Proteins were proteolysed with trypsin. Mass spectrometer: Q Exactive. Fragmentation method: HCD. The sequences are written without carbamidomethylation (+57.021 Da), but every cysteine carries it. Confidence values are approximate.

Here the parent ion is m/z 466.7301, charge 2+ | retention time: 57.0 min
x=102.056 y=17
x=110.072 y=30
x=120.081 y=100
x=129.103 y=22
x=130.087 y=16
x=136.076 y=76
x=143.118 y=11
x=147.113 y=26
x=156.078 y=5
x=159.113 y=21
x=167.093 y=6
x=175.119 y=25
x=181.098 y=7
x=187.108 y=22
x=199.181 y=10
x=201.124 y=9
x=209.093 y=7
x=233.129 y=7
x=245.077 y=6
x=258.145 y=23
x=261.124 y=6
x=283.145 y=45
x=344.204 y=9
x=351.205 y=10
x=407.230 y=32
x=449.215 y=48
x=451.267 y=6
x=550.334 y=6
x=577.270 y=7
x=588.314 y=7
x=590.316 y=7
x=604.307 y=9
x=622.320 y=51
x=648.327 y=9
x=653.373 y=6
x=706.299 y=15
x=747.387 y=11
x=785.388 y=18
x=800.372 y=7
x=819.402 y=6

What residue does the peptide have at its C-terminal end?
It is lysine (K).

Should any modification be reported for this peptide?
No modifications to list.

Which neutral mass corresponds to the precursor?
931.446 Da; that is (m/z − 1.00728) times 2.

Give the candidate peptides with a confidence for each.
1. FYGGTPYK [0.98]

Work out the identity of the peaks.
120.081 = immonium F | 136.076 = immonium Y | 622.320 = y6 | 283.145 = a2 | 407.230 = y3 | 147.113 = y1 | 129.103 = y1-H2O | 785.388 = y7 | 130.087 = y1-NH3 | 604.307 = y6-H2O | 233.129 = internal PY-CO | 261.124 = internal PY